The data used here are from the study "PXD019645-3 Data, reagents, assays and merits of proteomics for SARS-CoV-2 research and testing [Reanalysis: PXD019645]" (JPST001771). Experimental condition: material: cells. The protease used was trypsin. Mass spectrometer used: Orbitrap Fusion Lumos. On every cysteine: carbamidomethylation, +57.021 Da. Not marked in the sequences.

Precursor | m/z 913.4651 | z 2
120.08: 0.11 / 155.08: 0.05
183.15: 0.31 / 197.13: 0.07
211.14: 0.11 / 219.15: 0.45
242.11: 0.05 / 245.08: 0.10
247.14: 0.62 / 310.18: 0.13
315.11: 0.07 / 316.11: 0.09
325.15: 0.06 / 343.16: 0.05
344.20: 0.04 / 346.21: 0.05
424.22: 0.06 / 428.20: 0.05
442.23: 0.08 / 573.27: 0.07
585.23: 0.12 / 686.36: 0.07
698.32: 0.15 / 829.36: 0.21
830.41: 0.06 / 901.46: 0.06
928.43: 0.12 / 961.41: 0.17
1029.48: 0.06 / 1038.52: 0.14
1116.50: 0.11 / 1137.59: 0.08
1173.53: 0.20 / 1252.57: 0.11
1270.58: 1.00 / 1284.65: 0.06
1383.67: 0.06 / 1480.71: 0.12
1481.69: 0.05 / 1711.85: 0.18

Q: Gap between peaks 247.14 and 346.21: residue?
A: The gap equals 99.07 and corresponds to valine (V), which has a residue mass of 99.07.

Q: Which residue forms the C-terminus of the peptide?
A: That is lysine (K).

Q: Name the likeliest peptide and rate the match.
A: VFVPLPGSTVMLCDYK
Confidence: 85%
Next best: VFVPIPGSTVMLCDYK (confidence 10%)
I/L variants: identical fragment masses.

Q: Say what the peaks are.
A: 1270.58 -> y(11), 247.14 -> b(2), 219.15 -> a(2), 183.15 -> internal-PL-CO, 829.36 -> y(6), 1173.53 -> y(10), 698.32 -> y(5), 310.18 -> y(2), 585.23 -> y(4), 1480.71 -> y(13), 928.43 -> y(7), 211.14 -> internal-PL, 120.08 -> Imm-F, 1252.57 -> y(11)-H2O, 1116.50 -> y(9), 442.23 -> internal-PGSTV, 197.13 -> internal-VP, 573.27 -> internal-PGSTVM, 1383.67 -> y(12), 1029.48 -> y(8), 242.11 -> internal-PGS, 346.21 -> b(3), 343.16 -> internal-PGST, 155.08 -> internal-PG, 344.20 -> internal-VML

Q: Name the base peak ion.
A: Ion: y(11). m/z: 1270.58. Corresponds to the last 11 residues (PGSTVMLCDYK), charge 1+.